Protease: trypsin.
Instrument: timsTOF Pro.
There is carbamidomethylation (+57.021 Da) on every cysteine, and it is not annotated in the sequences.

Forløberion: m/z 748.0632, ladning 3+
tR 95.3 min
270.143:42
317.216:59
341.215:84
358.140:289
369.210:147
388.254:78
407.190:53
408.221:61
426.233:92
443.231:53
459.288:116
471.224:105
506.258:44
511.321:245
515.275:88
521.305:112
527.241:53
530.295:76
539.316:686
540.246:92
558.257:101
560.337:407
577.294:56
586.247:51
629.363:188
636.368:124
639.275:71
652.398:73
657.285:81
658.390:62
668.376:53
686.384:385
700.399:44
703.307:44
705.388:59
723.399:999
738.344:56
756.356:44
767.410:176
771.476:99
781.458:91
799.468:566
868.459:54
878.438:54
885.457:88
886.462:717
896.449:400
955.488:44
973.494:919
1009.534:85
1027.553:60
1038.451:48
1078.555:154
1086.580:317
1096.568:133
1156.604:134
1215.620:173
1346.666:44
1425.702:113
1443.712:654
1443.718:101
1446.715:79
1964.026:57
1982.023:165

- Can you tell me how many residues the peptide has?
  21 amino acid residues.

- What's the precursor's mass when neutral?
  That works out to 2241.168 Da: (m/z − 1.00728) × 3.

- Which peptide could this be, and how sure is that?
  IFPTAVGLPMELSYYTAAVAK, high, 99%

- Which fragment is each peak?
  y7 (723.399), y9 (973.494), y8 (886.462), PTAVGL internal (539.316), b8 (799.468), y6 (560.337), b7 (686.384), y10 (1086.580), PME internal (358.140), b6 (629.363), y11 (1215.620), y19 (1982.023), PTAV internal (369.210), b11 (1156.604), y5 (459.288), y13-H2O (1425.702), LPME internal (471.224), PMELS internal (558.257), y13 (1443.718), a8 (771.476), PTAVG internal (426.233), b8-H2O (781.458), AVGL internal (341.215), y4 (388.254), b5 (530.295), a7 (658.390), b10 (1027.553), y3 (317.216), y7-H2O (705.388), y19-H2O (1964.026), y8-H2O (868.459), b7-H2O (668.376), YTAA internal (407.190), y9-H2O (955.488), y12 (1346.666), PTA internal (270.143)

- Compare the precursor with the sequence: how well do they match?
  theoretical_mz=748.0658; error=-3.5 ppm.